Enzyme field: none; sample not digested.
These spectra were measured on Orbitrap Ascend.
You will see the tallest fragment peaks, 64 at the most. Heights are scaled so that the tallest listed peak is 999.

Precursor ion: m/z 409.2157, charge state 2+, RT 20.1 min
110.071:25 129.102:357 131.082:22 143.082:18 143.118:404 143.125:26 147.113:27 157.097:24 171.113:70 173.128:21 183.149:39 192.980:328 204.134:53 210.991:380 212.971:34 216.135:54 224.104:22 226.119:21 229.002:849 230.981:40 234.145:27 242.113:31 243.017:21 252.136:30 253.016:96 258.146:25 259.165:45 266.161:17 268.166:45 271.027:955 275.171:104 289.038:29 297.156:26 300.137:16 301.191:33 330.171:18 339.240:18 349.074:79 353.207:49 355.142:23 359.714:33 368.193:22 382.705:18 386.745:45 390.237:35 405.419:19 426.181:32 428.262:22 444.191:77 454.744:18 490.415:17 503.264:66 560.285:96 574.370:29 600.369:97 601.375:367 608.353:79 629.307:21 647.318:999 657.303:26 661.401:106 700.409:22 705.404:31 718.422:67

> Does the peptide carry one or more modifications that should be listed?
No, there is none to report.

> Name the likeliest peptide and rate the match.
AVSGPMAGK
Confidence: 99%
Competing matches: n/a

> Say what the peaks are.
129.102: y1-H2O; 143.118: a2; 147.113: y1; 171.113: b2; 204.134: y2; 224.104: SGP-H2O internal; 242.113: SGP internal; 252.136: y5++; 258.146: b3; 275.171: y3; 297.156: b4-H2O; 300.137: PMA internal; 503.264: y5; 560.285: y6; 629.307: y7-H2O; 647.318: y7

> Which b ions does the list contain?
b2 and b3.

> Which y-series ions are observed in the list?
y1, y2, y3, y5, y6 and y7.